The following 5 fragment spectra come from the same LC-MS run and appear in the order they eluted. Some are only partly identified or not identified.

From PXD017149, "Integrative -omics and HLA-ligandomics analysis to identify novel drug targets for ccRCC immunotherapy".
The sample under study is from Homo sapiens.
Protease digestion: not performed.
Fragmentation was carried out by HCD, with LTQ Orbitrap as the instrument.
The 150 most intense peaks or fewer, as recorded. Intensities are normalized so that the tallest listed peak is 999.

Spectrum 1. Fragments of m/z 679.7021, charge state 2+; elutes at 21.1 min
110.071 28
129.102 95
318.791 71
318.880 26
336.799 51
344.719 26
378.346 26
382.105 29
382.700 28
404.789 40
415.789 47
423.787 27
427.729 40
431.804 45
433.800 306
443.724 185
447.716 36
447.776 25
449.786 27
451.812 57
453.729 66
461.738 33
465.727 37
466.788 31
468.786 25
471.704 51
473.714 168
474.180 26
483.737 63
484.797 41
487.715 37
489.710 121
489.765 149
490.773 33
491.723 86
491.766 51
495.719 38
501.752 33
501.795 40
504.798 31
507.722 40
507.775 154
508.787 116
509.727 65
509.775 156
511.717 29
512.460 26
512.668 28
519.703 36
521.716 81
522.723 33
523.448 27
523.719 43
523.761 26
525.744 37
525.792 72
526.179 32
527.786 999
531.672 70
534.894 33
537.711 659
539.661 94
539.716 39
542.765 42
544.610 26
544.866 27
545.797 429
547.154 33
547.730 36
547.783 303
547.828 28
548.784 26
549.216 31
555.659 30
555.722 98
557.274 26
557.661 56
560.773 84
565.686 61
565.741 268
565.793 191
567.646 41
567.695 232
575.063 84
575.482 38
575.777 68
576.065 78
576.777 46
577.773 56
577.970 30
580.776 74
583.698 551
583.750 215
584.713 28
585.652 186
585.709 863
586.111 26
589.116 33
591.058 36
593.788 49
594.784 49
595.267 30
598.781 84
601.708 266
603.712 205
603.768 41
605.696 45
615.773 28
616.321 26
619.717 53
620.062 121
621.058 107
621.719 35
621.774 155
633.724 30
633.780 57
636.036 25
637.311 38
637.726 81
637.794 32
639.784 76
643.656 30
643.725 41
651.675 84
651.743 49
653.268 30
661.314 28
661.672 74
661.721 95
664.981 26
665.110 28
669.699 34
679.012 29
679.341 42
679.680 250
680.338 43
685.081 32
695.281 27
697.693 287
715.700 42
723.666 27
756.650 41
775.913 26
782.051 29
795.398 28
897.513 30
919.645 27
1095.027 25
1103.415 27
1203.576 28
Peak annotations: -
Peptide call: unknown

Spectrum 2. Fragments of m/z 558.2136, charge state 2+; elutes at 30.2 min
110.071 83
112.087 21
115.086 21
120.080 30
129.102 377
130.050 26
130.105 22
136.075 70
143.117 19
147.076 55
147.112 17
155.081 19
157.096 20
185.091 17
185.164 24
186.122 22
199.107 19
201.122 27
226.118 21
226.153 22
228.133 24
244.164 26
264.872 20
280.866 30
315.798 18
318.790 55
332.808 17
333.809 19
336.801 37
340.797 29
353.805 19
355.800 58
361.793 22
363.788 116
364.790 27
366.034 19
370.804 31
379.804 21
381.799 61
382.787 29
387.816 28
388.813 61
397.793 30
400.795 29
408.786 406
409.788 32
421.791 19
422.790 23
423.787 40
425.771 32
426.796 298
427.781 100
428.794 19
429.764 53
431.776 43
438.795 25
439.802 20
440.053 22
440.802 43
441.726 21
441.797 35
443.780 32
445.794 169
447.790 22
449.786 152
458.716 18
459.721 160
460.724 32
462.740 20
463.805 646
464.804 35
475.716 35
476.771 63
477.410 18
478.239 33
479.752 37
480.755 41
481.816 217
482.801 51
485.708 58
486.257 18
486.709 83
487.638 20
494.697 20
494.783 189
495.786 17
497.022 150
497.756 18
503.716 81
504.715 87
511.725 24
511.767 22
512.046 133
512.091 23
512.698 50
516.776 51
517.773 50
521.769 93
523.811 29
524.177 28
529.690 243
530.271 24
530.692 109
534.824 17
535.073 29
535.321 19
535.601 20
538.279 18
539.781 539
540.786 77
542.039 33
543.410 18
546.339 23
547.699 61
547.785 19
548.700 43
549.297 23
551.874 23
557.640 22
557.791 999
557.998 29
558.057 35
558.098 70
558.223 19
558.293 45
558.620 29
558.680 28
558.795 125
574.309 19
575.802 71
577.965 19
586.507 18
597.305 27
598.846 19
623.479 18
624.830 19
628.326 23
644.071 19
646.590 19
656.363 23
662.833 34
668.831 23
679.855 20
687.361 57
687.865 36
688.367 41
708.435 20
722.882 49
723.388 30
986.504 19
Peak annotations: -
Peptide call: none found

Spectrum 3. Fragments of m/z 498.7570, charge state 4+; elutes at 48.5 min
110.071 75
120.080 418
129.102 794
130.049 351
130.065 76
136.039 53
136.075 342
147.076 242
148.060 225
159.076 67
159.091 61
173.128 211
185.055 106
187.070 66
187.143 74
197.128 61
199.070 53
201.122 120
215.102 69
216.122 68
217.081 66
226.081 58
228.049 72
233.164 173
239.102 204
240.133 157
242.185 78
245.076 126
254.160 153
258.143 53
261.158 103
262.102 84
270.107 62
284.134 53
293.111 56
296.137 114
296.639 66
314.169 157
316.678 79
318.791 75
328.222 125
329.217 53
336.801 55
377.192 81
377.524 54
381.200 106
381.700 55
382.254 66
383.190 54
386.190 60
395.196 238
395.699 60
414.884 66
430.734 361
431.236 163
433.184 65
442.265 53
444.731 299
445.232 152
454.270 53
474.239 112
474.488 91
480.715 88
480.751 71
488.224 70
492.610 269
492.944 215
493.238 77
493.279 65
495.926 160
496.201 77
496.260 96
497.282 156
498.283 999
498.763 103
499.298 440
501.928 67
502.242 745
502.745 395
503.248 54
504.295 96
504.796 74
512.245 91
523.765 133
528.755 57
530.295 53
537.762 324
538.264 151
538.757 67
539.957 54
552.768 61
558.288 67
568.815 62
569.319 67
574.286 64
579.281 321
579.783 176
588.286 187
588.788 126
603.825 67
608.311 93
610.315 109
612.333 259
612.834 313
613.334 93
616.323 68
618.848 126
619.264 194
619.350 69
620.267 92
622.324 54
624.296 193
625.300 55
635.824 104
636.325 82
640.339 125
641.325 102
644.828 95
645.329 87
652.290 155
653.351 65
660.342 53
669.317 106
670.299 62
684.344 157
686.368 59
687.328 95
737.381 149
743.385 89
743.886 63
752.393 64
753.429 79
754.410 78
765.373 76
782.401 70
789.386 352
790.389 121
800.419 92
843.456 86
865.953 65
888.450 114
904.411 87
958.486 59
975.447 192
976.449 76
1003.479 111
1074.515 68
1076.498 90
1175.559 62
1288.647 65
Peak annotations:
y1 148.060
b2 258.143
b5 619.264
b9^2+ 523.765
b10 1175.559
b10^2+ 588.286
y1-H2O 130.049
y6-NH3 800.419
y12-NH3^2+ 743.385
b2-H2O 240.133
b10-H2O^2+ 579.281
W immonium 159.091
b10-H2O^2+ 13C 579.783
b10^2+ 13C 588.788
b5 13C 620.267
y12-NH3^2+ 13C 743.886
Peptide call: KETMEKAVEEKIEWLE
Conf.: probable, 85%

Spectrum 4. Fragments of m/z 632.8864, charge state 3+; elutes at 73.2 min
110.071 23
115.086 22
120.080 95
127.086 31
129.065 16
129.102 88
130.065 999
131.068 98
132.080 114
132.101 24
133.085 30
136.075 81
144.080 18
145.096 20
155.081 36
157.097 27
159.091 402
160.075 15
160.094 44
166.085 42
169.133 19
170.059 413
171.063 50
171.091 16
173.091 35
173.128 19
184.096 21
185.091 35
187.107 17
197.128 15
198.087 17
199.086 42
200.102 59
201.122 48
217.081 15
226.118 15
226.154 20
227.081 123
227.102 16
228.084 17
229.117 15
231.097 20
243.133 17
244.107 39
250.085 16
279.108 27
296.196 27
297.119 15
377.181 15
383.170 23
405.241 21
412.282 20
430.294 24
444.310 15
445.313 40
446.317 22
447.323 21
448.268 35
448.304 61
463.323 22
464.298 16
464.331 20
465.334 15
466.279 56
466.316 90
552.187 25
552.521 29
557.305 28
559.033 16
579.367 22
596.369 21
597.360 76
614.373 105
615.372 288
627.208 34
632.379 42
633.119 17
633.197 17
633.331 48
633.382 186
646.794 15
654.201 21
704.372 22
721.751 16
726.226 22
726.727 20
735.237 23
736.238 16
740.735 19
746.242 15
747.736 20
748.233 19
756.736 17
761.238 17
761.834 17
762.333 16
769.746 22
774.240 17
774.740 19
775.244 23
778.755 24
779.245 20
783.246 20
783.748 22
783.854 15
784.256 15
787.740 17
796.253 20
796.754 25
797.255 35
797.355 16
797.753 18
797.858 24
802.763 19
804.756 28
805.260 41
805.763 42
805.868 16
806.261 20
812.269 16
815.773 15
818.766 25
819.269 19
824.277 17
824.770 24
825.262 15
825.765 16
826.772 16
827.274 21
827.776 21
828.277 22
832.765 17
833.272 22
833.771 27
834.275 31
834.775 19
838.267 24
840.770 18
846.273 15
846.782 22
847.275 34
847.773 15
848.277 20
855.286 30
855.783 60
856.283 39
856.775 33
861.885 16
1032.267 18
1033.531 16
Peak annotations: -
Peptide call: unassigned

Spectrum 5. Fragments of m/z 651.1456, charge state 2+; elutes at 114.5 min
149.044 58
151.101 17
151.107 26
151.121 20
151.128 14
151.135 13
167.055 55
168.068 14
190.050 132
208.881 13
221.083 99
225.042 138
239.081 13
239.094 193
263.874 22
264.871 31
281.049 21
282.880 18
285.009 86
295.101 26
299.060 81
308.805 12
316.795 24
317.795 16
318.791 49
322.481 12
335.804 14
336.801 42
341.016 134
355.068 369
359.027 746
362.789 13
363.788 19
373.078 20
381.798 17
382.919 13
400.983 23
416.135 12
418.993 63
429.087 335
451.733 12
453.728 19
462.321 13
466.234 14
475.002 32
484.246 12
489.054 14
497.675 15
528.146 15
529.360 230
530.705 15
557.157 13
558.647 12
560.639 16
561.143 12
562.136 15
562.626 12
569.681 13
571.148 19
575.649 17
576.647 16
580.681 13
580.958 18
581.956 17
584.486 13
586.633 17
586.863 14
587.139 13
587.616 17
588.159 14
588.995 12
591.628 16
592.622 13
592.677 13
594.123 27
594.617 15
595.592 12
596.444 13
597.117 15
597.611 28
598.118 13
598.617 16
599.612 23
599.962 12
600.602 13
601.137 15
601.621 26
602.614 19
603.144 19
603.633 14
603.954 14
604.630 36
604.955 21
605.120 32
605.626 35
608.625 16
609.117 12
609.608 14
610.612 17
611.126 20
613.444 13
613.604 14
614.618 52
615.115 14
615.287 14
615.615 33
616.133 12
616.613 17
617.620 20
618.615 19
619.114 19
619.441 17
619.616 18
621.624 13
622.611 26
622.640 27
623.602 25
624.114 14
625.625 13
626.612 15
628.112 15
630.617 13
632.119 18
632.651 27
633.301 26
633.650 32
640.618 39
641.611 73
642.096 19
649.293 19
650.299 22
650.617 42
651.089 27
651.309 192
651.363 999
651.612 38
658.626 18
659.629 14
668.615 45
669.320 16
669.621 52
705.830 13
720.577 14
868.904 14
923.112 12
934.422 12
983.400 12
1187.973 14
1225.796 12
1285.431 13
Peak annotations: -
Peptide call: no reliable match